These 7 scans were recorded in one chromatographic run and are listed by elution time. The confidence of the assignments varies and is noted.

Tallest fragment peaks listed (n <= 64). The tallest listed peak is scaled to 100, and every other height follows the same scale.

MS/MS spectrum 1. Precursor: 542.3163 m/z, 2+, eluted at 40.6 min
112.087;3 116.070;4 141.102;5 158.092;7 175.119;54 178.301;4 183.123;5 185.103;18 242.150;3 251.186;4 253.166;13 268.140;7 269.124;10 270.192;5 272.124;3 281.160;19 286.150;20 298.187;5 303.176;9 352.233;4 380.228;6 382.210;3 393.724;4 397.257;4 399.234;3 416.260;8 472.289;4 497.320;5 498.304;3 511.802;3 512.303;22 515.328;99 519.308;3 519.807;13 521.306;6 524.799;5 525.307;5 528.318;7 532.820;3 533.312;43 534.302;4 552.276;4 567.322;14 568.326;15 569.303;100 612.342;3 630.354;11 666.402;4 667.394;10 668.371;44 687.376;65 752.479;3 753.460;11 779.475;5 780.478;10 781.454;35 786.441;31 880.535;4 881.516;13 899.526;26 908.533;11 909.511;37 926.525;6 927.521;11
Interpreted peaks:
175.12 → y1 +R
303.18 → y2 +Q
416.26 → y3 +I
515.33 → y4 +V
630.35 → y5 +D
687.38 → y6 +G
786.44 → y7 +V
393.72 → y7^2+
899.53 → y8 +L
185.10 → b1 +(fo)-R
298.19 → b2 +L
397.26 → b3 +V
569.30 → b5 +GD
668.37 → b6 +V
781.45 → b7 +I
909.51 → b8 +Q
158.09 → y1-17
286.15 → y2-17
399.23 → y3-17
497.32 → y4-18
498.30 → y4-17
612.34 → y5-18
881.52 → y8-18
281.16 → b2-17
380.23 → b3-17
552.28 → b5-17
270.19 → a2
753.46 → a7
533.31 → prec-18^2+
242.15 → int. IQ
272.12 → int. VGD
112.09 → imm(R-17)
Sequence: (fo)-RLVGDVIQR
How sure: 90%
Molecular formula: C46H82N16O14

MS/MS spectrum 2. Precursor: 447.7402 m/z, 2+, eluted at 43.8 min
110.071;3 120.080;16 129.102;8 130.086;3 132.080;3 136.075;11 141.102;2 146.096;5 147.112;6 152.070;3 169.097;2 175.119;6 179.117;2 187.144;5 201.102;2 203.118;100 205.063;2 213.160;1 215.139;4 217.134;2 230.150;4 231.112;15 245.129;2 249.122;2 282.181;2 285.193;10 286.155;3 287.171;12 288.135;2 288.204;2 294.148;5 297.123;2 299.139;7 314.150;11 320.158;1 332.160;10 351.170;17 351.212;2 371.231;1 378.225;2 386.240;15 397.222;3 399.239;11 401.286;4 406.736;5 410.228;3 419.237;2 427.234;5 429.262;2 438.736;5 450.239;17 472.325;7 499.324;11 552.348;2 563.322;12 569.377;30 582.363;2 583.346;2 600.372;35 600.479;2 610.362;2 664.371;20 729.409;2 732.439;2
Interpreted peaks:
147.11 → y1 +K
294.15 → y2 +M(ox)
351.17 → y3 +G
450.24 → y4 +V
563.32 → y5 +L
664.37 → y6 +T
231.11 → b2 +(+26)-GF
332.16 → b3 +T
129.10 → y1-18
130.09 → y1-17
230.15 → y2-64
287.17 → y3-64
386.24 → y4-64
499.32 → y5-64
600.37 → y6-64
397.22 → y7-18^2+
314.15 → b3-18
427.23 → b4-18
203.12 → a2
438.74 → prec-18^2+
187.14 → int. TL-28
205.06 → int. GM(ox)
213.16 → int. LV
215.14 → int. TL
249.12 → int. FT
371.23 → int. TLVG
120.08 → imm(F)
Sequence: (+26)-GFTLVGM(ox)K
How sure: 85%
Runners-up: another sequence or form, 15%

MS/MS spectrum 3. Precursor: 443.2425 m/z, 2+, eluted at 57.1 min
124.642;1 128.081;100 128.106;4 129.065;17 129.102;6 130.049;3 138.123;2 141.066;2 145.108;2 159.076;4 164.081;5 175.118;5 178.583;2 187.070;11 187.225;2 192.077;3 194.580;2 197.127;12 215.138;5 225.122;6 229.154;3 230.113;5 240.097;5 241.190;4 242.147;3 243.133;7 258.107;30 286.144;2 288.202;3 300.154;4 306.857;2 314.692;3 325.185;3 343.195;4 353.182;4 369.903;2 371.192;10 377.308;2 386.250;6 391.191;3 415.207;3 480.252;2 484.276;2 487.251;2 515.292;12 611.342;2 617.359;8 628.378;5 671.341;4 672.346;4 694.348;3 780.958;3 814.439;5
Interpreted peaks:
175.12 → y1 +R
386.25 → y3 +KT(-h2o)
515.29 → y4 +E
628.38 → y5 +L
314.69 → y5^2+
258.11 → b2 +QE
371.19 → b3 +L
240.10 → b2-18
353.18 → b3-18
230.11 → a2
343.20 → a3
Sequence: QELEKT(-h2o)R
How sure: 85%
Runners-up: another sequence or form, 15%
Molecular formula: C37H64N12O13

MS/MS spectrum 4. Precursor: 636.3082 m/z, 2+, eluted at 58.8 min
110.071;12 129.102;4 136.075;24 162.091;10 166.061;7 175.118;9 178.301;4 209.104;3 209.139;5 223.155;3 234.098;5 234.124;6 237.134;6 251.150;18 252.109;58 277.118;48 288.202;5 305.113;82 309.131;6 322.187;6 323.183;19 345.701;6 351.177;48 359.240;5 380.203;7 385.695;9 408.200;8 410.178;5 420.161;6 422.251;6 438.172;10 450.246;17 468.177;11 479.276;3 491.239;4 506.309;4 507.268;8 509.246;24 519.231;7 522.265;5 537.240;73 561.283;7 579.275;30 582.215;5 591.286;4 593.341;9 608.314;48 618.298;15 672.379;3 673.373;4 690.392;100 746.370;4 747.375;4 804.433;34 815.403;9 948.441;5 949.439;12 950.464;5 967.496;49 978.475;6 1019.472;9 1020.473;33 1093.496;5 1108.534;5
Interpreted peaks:
175.12 → y1 +R
288.20 → y2 +I
359.24 → y3 +A
506.31 → y4 +F
593.34 → y5 +S
690.39 → y6 +P
345.70 → y6^2+
804.43 → y7 +N
967.50 → y8 +Y
305.11 → b2 +(+26)-YD
468.18 → b3 +Y
582.22 → b4 +N
672.38 → y6-18
673.37 → y6-17
950.46 → y8-17
162.09 → a1
277.12 → a2
136.08 → imm(Y)
Sequence: (+26)-YDYNPSFAIR
How sure: 75%
Runners-up: another sequence or form, 25%

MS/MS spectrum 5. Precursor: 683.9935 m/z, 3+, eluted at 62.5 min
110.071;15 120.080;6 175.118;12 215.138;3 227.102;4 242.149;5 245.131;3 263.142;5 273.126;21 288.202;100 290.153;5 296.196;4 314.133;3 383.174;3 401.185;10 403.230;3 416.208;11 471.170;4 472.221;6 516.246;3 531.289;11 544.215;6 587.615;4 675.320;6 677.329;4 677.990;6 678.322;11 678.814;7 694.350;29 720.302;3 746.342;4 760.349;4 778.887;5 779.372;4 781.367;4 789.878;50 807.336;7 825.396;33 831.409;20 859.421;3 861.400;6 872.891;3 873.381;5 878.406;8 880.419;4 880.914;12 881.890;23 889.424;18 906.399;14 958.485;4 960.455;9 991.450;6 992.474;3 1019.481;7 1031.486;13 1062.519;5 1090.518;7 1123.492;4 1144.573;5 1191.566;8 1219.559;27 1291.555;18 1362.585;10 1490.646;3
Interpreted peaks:
175.12 → y1 +R
288.20 → y2 +L
403.23 → y3 +D
531.29 → y4 +Q
694.35 → y5 +Y
831.41 → y6 +H
416.21 → y6^2+
960.46 → y7 +E
1090.52 → b9
1219.56 → b10 +E
678.81 → b11^2+ +H
760.35 → b12^2+ +Y
881.89 → b14^2+ +QD
677.33 → y5-17
779.37 → y12-18^2+
872.89 → b14-18^2+
873.38 → b14-17^2+
1191.57 → a10
677.99 → prec-18^3+
678.32 → prec-17^3+
245.13 → int. LM
544.22 → int. HYQD
110.07 → imm(H)
Sequence: TELMMEQVKEHYQDLR
How sure: 90%
Molecular formula: C87H140N24O29S2

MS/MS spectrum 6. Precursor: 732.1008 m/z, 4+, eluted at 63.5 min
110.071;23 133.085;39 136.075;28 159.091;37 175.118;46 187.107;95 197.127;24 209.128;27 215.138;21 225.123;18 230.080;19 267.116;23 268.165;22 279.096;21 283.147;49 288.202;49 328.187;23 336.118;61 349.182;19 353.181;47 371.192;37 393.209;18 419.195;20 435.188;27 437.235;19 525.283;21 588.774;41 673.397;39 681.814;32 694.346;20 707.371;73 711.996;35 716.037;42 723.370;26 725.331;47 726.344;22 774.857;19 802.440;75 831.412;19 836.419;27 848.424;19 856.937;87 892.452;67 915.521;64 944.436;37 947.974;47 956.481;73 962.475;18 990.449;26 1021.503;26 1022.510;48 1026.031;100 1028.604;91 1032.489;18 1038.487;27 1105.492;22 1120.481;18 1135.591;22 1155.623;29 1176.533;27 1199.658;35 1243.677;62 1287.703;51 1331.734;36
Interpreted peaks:
187.11 → y2 +PA
1105.49 → y11
1176.53 → y12 +A
588.77 → y12^2+
681.81 → y13^2+ +W
725.33 → y14^2+ +S
774.86 → y15^2+ +V
831.41 → y16^2+ +L
371.19 → b3 +EIQ
1038.49 → y20-17^2+
225.12 → b2-18
353.18 → b3-18
944.44 → b7-17
215.14 → a2
110.07 → imm(H)
159.09 → imm(W)
Sequence: EIQLW(ox)FQSSELVSWADGGQHSSIHPA
How sure: 35%
Runners-up: another sequence or form, 65%

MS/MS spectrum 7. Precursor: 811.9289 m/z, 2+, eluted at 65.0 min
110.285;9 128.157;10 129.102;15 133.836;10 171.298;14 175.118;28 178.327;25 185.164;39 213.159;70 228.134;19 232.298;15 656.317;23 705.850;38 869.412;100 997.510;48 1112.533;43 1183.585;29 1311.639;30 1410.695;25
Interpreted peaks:
175.12 → y1 +R
869.41 → y7
997.51 → y8 +K
1112.53 → y9 +D
1311.64 → y11 +QA
656.32 → y11^2+
1410.70 → y12 +V
705.85 → y12^2+
213.16 → b2 +VI
185.16 → a2
228.13 → int. VQ
Sequence: VIVQADKPSFFTDR
How sure: 99%
Molecular formula: C74H115N19O22

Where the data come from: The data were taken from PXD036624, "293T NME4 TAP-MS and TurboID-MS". Origin (species): Homo sapiens. Stable HEK293T cells expressing SFB-tagged or TurboID-fused NME4; membrane and soluble fractions pooled; affinity purification (TAP or streptavidin); SDS-PAGE gel bands in-gel trypsin digested; nano reverse-phase C18 LC-MS/MS on an Orbitrap. The proteins underwent trypsin digestion. Tandem mass spectra were obtained on Q Exactive HF by means of HCD fragmentation.